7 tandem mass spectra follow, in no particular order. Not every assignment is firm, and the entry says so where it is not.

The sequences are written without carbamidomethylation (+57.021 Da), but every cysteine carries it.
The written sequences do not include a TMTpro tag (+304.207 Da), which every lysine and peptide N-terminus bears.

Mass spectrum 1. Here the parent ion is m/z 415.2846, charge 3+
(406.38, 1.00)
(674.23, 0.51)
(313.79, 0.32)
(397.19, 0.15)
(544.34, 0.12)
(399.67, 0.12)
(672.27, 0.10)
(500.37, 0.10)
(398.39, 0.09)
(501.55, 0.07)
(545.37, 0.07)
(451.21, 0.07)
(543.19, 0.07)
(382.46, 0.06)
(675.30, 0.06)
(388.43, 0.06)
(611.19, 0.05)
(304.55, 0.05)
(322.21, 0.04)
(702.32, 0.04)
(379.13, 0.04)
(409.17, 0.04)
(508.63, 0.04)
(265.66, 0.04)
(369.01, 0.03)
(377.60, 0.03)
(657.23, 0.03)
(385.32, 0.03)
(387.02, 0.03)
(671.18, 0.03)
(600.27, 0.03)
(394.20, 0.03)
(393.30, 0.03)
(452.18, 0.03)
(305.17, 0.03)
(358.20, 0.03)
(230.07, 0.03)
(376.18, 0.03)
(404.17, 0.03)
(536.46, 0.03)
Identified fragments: nothing assigned
Candidate sequences: no reliable match
Measured neutral mass: 1242.832 Da

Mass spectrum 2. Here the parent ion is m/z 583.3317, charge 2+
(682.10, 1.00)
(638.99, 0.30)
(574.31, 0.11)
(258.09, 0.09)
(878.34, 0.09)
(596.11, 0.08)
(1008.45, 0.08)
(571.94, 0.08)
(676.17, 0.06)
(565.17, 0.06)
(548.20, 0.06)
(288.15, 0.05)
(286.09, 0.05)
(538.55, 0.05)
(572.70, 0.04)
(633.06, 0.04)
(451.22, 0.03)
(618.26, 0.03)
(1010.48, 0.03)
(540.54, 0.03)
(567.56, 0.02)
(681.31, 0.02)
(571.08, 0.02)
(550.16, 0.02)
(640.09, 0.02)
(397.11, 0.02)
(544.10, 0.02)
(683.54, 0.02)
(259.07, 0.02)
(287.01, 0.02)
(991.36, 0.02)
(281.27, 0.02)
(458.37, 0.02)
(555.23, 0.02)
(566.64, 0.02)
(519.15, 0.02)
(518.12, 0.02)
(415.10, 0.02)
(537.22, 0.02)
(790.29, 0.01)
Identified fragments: 288.15 [y2] | 548.20 [y4] | 574.31 [parent-H2O++] | 618.26 [b3] | 878.34 [b5]
Candidate sequences: {"AIEMELR": "very low"}
Measured neutral mass: 1164.649 Da

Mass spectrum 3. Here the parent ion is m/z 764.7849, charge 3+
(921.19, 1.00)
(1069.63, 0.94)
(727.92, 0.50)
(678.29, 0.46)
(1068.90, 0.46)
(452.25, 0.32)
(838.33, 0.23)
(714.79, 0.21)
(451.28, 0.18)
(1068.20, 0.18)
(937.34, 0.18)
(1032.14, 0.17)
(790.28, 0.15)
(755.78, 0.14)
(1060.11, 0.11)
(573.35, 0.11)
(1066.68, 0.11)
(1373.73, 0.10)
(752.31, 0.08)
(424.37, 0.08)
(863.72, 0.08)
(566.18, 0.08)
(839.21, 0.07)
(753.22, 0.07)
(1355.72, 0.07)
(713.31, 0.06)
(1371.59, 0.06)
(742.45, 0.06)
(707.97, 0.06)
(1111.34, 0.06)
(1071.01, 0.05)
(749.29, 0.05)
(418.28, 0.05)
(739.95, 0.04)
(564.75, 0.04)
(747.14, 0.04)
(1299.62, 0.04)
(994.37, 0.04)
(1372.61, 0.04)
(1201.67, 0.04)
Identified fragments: 424.37 [a1] | 451.28 [y1] | 452.25 [b1] | 566.18 [y2] | 573.35 [y4++] | 678.29 [y6++] | 713.31 [y3] | 727.92 [y7++] | 790.28 [b9++] | 838.33 [b5] | 839.21 [b5 iso1] | 921.19 [y11++] | 937.34 [b6] | 1355.72 [y6]
Candidate sequences: {"FPSSDVPIKFDK": "high"}
Modified residues: only the fixed ones
Measured neutral mass: 2291.333 Da

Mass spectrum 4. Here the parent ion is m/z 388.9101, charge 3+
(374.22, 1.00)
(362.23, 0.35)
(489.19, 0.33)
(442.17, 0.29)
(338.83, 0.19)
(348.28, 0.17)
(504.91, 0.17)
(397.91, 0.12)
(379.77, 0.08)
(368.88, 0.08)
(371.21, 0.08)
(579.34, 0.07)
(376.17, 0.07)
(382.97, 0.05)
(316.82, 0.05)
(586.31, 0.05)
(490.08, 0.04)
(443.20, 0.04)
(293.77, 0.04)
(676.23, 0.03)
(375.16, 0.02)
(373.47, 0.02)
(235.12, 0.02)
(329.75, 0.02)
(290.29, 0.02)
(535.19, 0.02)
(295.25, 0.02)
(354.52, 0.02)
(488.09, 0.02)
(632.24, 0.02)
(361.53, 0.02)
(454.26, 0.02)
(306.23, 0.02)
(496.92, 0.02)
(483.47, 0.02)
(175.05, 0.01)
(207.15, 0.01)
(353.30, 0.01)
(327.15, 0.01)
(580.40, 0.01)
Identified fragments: 290.29 [y5++] | 348.28 [a1] | 362.23 [b4++] | 371.21 [y3] | 376.17 [b1] | 397.91 [b5++] | 442.17 [y4] | 443.20 [y4 iso1] | 579.34 [y5] | 580.40 [y5 iso1] | 586.31 [b3]
Candidate sequences: {"APLHAVPR": "medium"}
Measured neutral mass: 1163.708 Da

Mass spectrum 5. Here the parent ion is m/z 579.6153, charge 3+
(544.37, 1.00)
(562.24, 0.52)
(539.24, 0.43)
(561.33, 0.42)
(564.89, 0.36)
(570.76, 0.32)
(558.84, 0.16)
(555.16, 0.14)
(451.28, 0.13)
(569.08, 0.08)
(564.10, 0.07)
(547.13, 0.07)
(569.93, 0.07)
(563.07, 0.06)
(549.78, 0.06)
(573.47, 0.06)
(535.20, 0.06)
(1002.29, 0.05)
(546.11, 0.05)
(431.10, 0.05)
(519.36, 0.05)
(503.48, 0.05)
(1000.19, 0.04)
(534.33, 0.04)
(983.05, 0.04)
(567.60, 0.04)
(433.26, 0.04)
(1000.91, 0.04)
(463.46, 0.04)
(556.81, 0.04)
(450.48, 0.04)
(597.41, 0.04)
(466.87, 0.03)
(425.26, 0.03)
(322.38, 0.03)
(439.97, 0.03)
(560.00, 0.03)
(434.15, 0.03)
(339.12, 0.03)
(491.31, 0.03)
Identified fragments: nothing assigned
Candidate sequences: unassigned
Measured neutral mass: 1735.824 Da

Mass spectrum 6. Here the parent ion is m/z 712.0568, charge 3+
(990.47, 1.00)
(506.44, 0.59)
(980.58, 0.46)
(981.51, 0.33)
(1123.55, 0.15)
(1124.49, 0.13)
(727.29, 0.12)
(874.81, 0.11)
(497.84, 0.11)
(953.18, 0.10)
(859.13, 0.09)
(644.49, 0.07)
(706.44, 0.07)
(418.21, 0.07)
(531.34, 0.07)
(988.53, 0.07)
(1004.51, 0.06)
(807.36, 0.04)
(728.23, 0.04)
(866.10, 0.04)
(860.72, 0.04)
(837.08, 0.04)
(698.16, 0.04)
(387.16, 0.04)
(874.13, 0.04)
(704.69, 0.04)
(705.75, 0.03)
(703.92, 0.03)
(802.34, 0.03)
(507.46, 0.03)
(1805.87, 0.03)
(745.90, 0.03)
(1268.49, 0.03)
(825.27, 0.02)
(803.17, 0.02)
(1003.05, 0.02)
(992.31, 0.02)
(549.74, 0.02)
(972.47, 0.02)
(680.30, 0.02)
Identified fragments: nothing assigned
Candidate sequences: no peptide assigned
Measured neutral mass: 2133.149 Da

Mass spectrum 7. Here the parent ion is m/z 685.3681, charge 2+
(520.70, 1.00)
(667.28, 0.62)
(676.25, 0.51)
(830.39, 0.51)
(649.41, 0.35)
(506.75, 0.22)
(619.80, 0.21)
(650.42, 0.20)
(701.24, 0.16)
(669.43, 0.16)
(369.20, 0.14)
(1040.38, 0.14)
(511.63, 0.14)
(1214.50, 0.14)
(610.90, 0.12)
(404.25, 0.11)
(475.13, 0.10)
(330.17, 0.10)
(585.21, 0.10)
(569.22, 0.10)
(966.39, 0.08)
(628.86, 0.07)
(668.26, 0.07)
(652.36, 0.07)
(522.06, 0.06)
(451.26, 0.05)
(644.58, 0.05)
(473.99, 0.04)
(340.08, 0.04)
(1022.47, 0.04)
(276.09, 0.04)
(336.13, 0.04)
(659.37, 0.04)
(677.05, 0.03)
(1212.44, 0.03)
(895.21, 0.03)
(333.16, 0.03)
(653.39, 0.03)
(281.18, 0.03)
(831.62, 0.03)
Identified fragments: nothing assigned
Candidate sequences: unknown
Measured neutral mass: 1368.722 Da

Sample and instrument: Species: Homo sapiens. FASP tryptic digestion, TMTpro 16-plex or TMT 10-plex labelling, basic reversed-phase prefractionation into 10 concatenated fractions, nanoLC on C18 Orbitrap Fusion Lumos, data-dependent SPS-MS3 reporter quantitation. Digestion enzyme: trypsin. Instrument: Orbitrap Fusion Lumos (fragmentation by CID). Fragment m/z values are accurate only to about 0.5.